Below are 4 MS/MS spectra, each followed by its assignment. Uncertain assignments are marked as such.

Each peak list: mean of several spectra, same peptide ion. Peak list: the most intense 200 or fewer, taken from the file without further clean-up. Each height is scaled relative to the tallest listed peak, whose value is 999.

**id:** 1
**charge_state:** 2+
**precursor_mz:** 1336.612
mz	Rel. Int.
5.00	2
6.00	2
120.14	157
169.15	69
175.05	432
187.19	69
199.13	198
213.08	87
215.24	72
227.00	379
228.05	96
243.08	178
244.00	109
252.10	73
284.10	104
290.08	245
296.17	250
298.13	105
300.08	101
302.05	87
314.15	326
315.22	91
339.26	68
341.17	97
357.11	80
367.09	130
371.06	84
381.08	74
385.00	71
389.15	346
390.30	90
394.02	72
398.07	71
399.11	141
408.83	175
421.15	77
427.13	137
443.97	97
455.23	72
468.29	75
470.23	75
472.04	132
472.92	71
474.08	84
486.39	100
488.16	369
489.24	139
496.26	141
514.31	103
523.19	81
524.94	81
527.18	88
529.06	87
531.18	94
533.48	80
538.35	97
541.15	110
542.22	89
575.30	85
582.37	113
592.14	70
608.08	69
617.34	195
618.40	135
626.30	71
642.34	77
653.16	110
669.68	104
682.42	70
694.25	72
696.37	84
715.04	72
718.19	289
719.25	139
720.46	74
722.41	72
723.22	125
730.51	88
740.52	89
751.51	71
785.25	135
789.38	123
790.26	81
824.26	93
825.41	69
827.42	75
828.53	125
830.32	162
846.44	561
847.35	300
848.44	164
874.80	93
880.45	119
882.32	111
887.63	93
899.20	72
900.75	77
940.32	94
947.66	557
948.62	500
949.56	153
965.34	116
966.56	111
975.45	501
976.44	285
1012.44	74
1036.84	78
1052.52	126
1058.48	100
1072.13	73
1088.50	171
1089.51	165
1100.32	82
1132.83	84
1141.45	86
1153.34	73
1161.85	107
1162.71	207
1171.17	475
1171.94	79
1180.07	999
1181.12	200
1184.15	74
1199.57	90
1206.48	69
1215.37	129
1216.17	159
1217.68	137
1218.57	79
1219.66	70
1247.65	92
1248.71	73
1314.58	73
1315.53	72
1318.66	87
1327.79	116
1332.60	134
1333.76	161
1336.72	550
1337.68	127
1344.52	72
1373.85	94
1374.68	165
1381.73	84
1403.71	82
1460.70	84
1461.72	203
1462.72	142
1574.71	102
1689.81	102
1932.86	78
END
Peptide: ELAPESINEN[Deamidated]NGADEIEGATEVVDR
Match probability: 55%
Not ruled out: ELAPESINENN[Deamidated]GADEIEGATEVVDR (prob. 40%)
The doubt is over which residue is modified.
Explained peaks (top candidate):
- 1180.07: y22^2
- 846.44: y8
- 975.45: y9
- 1171.17: y22-H2O^2
- 175.05: y1
- 488.16: y4
- 389.15: y3
- 314.15: b3
- 847.35: y8 M+1
- 718.19: y6
- 976.44: y9 M+1
- 296.17: b3-H2O
- 290.08: y2
- 617.34: y5
- 243.08: b2
- 1088.50: y10
- 489.24: y4 M+1
- 719.25: y6 M+1
- 1217.68: y11
- 1332.60: y12
- 789.38: y7
- 965.34: b9-H2O
- 1327.79: precursor-H2O^2
- 1689.81: y16
- 1574.71: y15
- 390.30: y3 M+1
- 1199.57: y11-H2O
- 1460.70: y14
- 1403.71: y13
- 790.26: y7 M+1
- 1218.57: y11 M+1
- 1932.86: y18
- 470.23: y4-H2O
- 1314.58: y12-H2O
- 722.41: b7-H2O
- 1206.48: y23-H2O^2

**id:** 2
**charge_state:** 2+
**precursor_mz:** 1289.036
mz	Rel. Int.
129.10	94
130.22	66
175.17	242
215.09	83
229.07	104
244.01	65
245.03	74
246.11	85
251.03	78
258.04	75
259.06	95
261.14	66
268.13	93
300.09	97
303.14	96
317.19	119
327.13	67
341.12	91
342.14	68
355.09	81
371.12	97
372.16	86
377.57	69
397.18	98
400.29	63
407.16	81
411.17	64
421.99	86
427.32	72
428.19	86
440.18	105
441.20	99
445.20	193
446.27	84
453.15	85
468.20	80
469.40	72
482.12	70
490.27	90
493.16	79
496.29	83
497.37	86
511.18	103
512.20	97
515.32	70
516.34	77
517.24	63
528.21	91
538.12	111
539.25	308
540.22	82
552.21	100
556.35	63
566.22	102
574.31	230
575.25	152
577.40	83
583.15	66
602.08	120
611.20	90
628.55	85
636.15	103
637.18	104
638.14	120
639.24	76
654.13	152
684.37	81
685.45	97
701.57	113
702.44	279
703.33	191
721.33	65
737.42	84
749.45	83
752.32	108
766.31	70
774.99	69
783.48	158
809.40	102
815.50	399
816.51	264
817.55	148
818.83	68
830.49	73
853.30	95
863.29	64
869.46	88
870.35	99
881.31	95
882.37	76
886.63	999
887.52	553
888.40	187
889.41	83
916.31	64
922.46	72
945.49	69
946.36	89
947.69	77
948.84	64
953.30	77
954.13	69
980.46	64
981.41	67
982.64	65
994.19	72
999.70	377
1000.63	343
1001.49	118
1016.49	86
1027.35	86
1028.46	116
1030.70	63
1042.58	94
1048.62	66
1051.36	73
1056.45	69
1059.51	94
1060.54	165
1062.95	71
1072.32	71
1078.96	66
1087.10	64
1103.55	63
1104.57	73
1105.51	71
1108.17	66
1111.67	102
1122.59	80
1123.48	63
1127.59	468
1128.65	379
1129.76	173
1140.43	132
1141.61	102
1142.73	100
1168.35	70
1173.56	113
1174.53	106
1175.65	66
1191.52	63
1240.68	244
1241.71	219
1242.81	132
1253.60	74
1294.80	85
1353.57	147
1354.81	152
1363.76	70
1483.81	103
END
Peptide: AS[Phospho]DS[Phospho]DVDEDELLQ[Deamidated]IALQEQAAR
Match probability: 80%
Not ruled out: AS[Phospho]DS[Phospho]DVDEDELLQIALQ[Deamidated]EQAAR (prob. 15%)
The doubt is over which residue is modified.
Explained peaks (top candidate):
- 886.63: y8
- 887.52: y8 M+1
- 815.50: y7
- 1128.65: y10
- 999.70: y9
- 702.44: y6
- 816.51: y7 M+1
- 175.17: y1
- 574.31: y5
- 1241.71: y11
- 445.20: y4
- 1129.76: y10 M+1
- 1354.81: y12
- 1242.81: y11 M+1
- 317.19: y3
- 538.12: b5-H3PO4
- 752.32: b7-H3PO4
- 637.18: b6-H3PO4
- 1483.81: y13
- 636.15: b5
- 881.31: b8-H3PO4
- 869.46: y8-NH3
- 246.11: y2
- 684.37: y6-H2O
- 493.16: a4
- 1253.60: y21^2
- 427.32: y4-H2O
- 556.35: y5-H2O

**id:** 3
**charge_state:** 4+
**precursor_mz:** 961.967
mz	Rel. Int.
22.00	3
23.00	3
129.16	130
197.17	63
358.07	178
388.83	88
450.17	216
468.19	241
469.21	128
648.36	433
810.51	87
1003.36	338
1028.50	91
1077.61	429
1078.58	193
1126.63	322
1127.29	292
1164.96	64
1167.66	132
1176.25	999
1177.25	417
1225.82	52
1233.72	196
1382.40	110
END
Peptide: EGPALEQLDELLADPANHGAFDFAFVDADKPNYVR
Match probability: 90%
Explained peaks:
- 1176.25: y21^2
- 648.36: y5
- 1077.61: y9
- 1003.36: y27^3
- 1126.63: y30^3
- 1127.29: y20^2
- 468.19: b5
- 450.17: b5-H2O
- 1233.72: y22^2
- 1078.58: y9 M+1
- 1382.40: y25^2
- 388.83: y6^2
- 810.51: a8
- 1225.82: b23^2

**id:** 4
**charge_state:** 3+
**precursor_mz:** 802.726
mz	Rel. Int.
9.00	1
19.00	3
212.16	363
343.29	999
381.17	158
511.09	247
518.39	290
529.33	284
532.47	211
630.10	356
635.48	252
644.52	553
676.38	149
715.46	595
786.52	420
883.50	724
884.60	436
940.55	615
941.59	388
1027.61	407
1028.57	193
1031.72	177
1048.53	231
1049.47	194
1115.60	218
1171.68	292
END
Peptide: DLPNGLM[Oxidation]TIS[Phospho]PGSSGPAALSTPVK
Match probability: 80%
Not ruled out: DLPNGLM[Oxidation]T[Phospho]ISPGSSGPAALSTPVK (prob. 10%)
The doubt is over which residue is modified.
Explained peaks (top candidate):
- 343.29: y3
- 883.50: y9
- 940.55: y10
- 715.46: y7
- 644.52: y6
- 884.60: y9 M+1
- 786.52: y8
- 1027.61: y11
- 941.59: y10 M+1
- 1171.68: y13
- 1028.57: y11 M+1

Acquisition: Source organism: Zea mays. The technique used to fragment the peptides was HCD. Low-resolution MS/MS; allow 0.5 m/z on fragment masses.